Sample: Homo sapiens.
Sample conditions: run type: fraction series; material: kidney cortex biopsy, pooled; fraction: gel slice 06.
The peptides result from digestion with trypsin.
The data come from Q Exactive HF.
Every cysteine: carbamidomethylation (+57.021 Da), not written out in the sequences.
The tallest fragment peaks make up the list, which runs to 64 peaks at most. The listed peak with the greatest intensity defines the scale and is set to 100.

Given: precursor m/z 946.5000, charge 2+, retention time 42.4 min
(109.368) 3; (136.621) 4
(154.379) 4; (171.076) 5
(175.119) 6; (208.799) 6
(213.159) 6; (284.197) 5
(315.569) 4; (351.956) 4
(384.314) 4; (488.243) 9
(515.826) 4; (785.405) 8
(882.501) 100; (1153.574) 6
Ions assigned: 175.12 y1 +R; 488.24 y4 +PSE; 785.41 y7 +PSL; 1153.57 y11; 213.16 b2 +VI; 284.20 b3 +A
Best match: VIAINEVGSSHPSLPSER
Match confidence: probable, 90%
Formula: C81H134N24O28; Matched intensity: 22%; Cleavages seen: 6 of 17; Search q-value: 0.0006; Source protein: Neurofascin (NFASC, O94856); Location: 702-719; Measured neutral mass: 1890.985 Da; Order taken from the database: V1-I2, I4-V7, G8-H11, P12-L14, P15-E17